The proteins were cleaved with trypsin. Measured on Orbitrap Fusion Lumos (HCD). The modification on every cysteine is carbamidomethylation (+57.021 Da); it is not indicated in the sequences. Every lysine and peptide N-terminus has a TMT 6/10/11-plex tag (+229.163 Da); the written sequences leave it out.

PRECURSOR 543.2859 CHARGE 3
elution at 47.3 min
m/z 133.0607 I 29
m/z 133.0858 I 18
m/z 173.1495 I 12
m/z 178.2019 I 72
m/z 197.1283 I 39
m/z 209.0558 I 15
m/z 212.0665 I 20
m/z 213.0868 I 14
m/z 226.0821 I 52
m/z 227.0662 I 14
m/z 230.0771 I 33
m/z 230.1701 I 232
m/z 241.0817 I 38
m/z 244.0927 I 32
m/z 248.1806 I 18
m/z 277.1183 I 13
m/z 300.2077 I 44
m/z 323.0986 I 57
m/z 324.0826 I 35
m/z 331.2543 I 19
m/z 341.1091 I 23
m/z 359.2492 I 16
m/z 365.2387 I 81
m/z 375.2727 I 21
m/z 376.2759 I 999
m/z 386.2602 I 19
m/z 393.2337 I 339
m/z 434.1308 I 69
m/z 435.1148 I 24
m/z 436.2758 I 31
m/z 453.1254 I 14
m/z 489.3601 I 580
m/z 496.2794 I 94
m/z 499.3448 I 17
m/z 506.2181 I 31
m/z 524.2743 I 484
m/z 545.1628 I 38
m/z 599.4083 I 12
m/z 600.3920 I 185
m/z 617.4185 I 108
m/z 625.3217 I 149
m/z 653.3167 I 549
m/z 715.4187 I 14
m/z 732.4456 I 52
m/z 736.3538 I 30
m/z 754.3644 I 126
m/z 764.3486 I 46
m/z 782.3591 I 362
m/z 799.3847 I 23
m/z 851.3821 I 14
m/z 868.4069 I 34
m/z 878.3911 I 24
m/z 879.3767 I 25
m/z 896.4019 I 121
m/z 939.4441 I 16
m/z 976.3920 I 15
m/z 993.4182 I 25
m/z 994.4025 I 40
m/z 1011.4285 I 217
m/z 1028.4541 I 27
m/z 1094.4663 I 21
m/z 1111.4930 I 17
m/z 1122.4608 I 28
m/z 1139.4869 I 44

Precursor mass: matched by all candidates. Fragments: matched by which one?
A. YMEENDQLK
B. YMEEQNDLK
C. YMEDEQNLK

Option A. Totals of matched b and y ions: 11 for A, 7 for B and 6 for C.

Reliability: confident, 99%
Peak annotations: 376.2759 (y1) | 489.3601 (y2) | 653.3167 (b3) | 524.2743 (b2) | 782.3591 (b4) | 393.2337 (b1) | 230.1701 (whole tag) | 1011.4285 (b6) | 600.3920 (y3-NH3) | 625.3217 (a3) | 754.3644 (a4) | 896.4019 (b5) | 617.4185 (y3) | 496.2794 (a2) | 365.2387 (a1) | 732.4456 (y4) | 226.0821 (internal EN-H2O) | 764.3486 (b4-H2O) | 1139.4869 (b7) | 994.4025 (b6-NH3) | 868.4069 (a5) | 230.0771 (internal ND) | 244.0927 (internal EN) | 1122.4608 (b7-NH3) | 879.3767 (b5-NH3) | 993.4182 (b6-H2O) | 878.3911 (b5-H2O) | 1111.4930 (a7) | 359.2492 (y1-NH3) | 715.4187 (y4-NH3) | 599.4083 (y3-H2O)